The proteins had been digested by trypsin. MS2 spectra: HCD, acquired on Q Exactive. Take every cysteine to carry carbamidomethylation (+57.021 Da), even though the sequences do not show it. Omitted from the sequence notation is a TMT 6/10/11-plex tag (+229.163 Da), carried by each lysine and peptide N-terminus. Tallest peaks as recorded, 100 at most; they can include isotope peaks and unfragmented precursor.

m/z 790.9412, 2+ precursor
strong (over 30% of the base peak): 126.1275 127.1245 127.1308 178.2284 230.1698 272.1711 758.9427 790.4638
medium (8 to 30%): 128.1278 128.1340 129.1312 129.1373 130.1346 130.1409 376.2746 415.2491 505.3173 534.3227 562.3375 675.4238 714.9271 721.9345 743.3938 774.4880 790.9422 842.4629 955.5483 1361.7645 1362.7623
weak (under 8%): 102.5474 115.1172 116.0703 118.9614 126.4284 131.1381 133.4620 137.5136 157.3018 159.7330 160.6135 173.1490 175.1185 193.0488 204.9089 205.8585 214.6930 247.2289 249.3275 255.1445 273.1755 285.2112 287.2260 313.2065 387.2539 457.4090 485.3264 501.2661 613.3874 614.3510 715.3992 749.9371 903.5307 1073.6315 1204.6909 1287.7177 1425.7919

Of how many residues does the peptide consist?
The peptide has 10 residues.

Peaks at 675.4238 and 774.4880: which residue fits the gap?
The peaks are 99.0642 apart, matching valine (V) with residue mass 99.0684.

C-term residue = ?
Lysine, K.

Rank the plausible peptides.
#1 M[Oxidation]MGLEVLGEK: 0.90
#2 MM[Oxidation]GLEVLGEK: 0.05
Same sequence; the site is what is uncertain.

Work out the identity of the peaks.
tag reporter at 126.1275, tag reporter at 127.1245, tag reporter at 127.1308, tag reporter at 128.1278, tag reporter at 128.1340, tag reporter at 129.1312, tag reporter at 129.1373, tag reporter at 130.1346, tag reporter at 130.1409, tag reporter at 131.1381, intact tag at 230.1698, y1 at 376.2746, b3-64 at 501.2661, y2 at 505.3173, y3 at 562.3375, b4-64 at 614.3510, y4 at 675.4238, b5-64 at 743.3938, precursor-64^2 at 758.9427, y5 at 774.4880, precursor^2 at 790.9422, b6-64 at 842.4629, y6 at 903.5307, b7-64 at 955.5483, y8 at 1073.6315